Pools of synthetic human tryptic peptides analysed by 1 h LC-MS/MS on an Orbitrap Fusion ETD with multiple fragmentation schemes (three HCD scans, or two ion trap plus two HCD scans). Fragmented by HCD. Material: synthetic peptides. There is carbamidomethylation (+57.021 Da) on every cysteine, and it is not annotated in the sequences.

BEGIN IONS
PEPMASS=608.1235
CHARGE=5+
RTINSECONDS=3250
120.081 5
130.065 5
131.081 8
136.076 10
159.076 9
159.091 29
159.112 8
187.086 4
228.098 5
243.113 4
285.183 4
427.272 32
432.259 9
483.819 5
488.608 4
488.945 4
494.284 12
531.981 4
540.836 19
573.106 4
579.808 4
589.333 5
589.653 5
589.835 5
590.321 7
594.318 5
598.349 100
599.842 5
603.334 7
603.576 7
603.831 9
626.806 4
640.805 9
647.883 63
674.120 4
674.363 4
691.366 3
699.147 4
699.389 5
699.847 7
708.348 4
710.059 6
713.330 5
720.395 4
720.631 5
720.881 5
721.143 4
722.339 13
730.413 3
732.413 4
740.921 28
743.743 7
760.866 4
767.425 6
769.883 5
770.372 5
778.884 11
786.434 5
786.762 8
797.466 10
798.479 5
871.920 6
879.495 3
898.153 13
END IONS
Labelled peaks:
427.272: y7 2+
285.183: y7 3+
483.819: y8 2+
540.836: y9 2+
598.349: y10 2+
647.883: y11 2+
432.259: y11 3+
740.921: y12 2+
494.284: y12 3+
797.466: y13 2+
531.981: y13 3+
898.153: y22 3+
159.076: b2
640.805: b12 2+
722.339: b13 2+
778.884: b14 2+
871.920: b15 2+
589.835: y10-NH3 2+
732.413: y12-NH3 2+
228.098: b3-H2O
713.330: b13-H2O 2+
769.883: b14-H2O 2+
770.372: b14-NH3 2+
131.081: a2
136.076: imm Y
159.091: imm W
Peptide candidates:
1) ASSVDEEALHQLYLWVDNIPLSRPKR (confidence 90%)
Modifications: none
Elemental formula: C136H214N38O41
Theoretical neutral mass: 3035.5829 Da
Bonds covered: 10 of 25
Neutral mass: 3035.581 Da
Stretches of unproven order: A1-S2, S3-V4, D5-L12, P20-R26